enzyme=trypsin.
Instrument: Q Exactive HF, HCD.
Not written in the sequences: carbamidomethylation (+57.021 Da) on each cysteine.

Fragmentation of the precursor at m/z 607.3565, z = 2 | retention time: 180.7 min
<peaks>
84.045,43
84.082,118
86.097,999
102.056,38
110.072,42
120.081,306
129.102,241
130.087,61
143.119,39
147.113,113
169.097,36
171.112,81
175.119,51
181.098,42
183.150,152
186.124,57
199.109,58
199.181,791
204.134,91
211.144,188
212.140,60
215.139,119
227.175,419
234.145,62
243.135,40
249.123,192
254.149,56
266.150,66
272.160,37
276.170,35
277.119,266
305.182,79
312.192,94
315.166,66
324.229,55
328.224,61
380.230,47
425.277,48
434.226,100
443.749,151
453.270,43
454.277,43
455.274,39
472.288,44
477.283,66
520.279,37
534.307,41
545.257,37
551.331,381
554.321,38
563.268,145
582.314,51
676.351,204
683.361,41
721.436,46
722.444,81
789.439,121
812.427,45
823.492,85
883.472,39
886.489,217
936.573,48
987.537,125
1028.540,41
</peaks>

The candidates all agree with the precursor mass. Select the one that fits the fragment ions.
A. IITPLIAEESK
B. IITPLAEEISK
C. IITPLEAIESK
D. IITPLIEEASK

Option D: IITPLIEEASK. Series b and y, matched ions: 11 for A, 10 for B, 10 for C and 13 for D.

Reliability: 99%
Fragment matches:
| m/z | ion |
|---|---|
| 147.113 | y1 |
| 234.145 | y2 |
| 305.182 | y3 |
| 434.226 | y4 |
| 563.268 | y5 |
| 676.351 | y6 |
| 789.439 | y7 |
| 886.489 | y8 |
| 443.749 | y8++ |
| 987.537 | y9 |
| 227.175 | b2 |
| 328.224 | b3 |
| 425.277 | b4 |
| 129.102 | y1-H2O |
| 130.087 | y1-NH3 |
| 545.257 | y5-H2O |
| 199.181 | a2 |
| 171.112 | int. TP-CO |
| 181.098 | int. TP-H2O |
| 183.150 | int. PL-CO |
| 199.109 | int. TP |
| 211.144 | int. PL |
| 215.139 | int. IT |
| 243.135 | int. IE |
| 312.192 | int. ITP |
| 324.229 | int. PLI |
| 453.270 | int. PLIE |
| 582.314 | int. PLIEE |
| 84.045 | imm. E-H2O |
| 84.082 | imm. K-NH3 |
| 86.097 | imm. L/I |
| 102.056 | imm. E |